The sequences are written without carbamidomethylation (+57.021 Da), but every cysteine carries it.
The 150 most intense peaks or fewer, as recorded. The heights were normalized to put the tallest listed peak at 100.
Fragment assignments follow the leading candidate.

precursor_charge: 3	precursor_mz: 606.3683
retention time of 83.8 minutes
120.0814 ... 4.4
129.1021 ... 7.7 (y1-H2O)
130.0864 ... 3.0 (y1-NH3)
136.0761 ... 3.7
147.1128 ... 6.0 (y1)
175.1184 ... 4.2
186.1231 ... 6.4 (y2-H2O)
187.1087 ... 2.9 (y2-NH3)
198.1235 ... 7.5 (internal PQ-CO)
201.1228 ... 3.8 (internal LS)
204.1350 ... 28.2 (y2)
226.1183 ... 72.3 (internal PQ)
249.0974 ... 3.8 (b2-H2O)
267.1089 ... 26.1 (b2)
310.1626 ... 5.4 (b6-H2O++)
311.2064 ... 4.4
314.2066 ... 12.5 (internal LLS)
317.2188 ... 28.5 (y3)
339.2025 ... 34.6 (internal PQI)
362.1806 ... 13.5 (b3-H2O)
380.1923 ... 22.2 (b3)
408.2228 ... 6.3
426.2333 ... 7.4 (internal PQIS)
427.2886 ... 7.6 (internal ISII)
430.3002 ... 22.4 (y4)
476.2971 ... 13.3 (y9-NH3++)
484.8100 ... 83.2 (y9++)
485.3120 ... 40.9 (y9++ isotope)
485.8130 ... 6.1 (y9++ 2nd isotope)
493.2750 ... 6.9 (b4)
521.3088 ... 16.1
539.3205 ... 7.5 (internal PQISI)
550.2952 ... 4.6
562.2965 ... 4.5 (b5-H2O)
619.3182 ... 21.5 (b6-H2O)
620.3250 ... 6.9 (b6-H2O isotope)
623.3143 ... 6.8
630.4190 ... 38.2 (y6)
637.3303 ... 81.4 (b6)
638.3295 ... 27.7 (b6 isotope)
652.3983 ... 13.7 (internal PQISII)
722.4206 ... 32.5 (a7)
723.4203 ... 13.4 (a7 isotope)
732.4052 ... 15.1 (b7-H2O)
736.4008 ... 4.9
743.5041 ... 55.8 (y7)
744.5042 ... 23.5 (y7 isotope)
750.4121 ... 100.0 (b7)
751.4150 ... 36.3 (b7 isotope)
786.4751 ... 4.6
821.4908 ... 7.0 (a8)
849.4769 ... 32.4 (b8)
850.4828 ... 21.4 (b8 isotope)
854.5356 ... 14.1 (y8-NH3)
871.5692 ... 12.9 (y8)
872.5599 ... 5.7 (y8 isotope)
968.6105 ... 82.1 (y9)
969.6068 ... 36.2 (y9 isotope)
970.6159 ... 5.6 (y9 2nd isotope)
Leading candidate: HELLSGLVPQISIILGK
Certainty: almost certain, 99%
Calculated mass: 1816.0822 Da
Explained intensity: 95%
Bond coverage: 13 of 16
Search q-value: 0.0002
Protein match: Biotin-dependent long chain acyl-coenzyme A carboxylase beta4 subunit (accD4, O53578)
Protein positions: 155-171
Protein's organism: Mycobacterium tuberculosis
Order taken from the database: H1-E2, S5-G6, S12-I13

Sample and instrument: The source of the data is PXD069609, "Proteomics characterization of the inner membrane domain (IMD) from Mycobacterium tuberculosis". The sample originates from Mycobacterium tuberculosis TBR27. Sample conditions: material: inner membrane domain fraction; medium: Middlebrook 7H9 with OADC. Peptides were generated by digestion with trypsin. Measurements were performed with Q Exactive as the instrument.